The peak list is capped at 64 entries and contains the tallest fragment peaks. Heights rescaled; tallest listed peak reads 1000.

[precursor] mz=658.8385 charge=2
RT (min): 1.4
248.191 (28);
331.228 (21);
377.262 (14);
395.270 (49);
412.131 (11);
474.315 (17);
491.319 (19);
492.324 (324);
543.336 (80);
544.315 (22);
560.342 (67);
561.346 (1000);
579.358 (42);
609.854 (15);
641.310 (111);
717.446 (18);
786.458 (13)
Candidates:
1) GGDAK[+4.0251]S[+79.9663]PVLQEK[+4.0251] - uncertain
Observed mass: 1315.662 Da
Assigned peaks: p-H3PO4^2 609.854; y6 717.446; y7-H3PO4 786.458

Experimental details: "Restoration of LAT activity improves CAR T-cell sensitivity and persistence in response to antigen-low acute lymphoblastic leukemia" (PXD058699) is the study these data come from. Sample organism: Homo sapiens. Sample details: strain: Jurkat (CD22BBz CAR clone) co-incubated with NALM6; material: cells; time: 15 min co-incubation; extract: phosphopeptides (TiO2 and Fe-NTA enrichment); fraction: high pH fraction 5. The protease used was trypsin. Acquisition details: instrument Q Exactive HF-X, fragmentation HCD.